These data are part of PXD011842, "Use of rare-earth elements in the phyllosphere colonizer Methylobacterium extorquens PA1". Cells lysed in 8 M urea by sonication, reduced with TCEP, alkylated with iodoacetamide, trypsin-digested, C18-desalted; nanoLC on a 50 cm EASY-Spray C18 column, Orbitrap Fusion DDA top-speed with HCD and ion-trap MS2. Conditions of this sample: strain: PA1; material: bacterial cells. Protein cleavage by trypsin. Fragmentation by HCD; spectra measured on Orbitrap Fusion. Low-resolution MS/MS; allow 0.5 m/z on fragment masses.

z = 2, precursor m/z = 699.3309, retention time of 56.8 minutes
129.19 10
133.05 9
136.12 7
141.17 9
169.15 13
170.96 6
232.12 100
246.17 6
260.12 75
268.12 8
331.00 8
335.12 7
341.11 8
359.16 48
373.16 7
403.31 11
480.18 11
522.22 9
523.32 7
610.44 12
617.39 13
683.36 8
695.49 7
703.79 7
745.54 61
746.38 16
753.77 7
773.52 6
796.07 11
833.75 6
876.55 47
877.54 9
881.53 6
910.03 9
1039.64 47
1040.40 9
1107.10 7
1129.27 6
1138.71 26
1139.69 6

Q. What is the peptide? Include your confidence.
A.
  C(+57.02)VVYMGAVDVER, probability 99%

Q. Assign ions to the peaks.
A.
a1	133.05
imm. Y	136.12
a2	232.12
b2	260.12
b3-18	341.11
b3	359.16
y7^2	373.16
y3	403.31
b4	522.22
y11-18^2	610.44
y5	617.39
y7	745.54
y7 iso1	746.38
y8	876.55
y8 iso1	877.54
y9	1039.64
y10	1138.71
y10 iso1	1139.69

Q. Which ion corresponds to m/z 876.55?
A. m/z 876.55 represents y8, namely the last 8 residues (MGAVDVER), charge 1+.